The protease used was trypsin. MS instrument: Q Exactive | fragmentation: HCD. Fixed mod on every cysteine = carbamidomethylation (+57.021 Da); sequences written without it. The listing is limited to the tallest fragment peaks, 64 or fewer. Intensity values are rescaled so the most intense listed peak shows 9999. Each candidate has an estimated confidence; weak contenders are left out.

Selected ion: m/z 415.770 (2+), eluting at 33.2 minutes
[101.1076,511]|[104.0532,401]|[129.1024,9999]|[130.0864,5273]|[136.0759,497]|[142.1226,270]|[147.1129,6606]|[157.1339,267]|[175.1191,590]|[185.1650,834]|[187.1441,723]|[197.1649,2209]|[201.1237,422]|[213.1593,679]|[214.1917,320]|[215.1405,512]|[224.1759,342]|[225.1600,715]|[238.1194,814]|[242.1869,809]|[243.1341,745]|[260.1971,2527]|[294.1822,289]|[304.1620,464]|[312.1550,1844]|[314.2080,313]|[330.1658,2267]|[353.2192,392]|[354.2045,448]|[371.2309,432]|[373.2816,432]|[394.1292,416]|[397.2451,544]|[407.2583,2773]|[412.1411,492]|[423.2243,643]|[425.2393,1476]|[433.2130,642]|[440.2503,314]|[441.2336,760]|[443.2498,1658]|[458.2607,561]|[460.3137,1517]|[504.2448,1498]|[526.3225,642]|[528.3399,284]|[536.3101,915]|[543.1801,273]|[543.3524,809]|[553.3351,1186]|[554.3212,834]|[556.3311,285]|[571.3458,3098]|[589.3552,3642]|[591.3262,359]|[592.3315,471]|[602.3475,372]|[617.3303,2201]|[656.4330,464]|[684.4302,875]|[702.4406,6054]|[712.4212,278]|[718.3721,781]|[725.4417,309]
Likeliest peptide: KLESLIK (99%)
Molecular formula: C38H71N9O11 | Monoisotopic mass: 829.5273 Da | Bonds covered: 6 of 6 | Residues the ladder does not order: none
Peaks accounted for: 101.11 is a1 | 129.10 is y1-18 | 130.09 is y1-17 | 147.11 is y1 | 201.12 is internal SL | 214.19 is a2 | 215.14 is internal LE-28 | 224.18 is b2-18 | 225.16 is b2-17 | 242.19 is b2 | 243.13 is internal LE | 260.20 is y2 | 312.16 is internal LES-18 | 314.21 is internal SLI | 330.17 is internal LES | 353.22 is b3-18 | 354.20 is b3-17 | 371.23 is b3 | 373.28 is y3 | 407.26 is p-17^2 | 440.25 is b4-18 | 441.23 is b4-17 | 443.25 is internal LESL | 458.26 is b4 | 460.31 is y4 | 543.35 is a5 | 553.34 is b5-18 | 554.32 is b5-17 | 571.35 is b5 | 589.36 is y5 | 656.43 is a6 | 684.43 is b6 | 702.44 is y6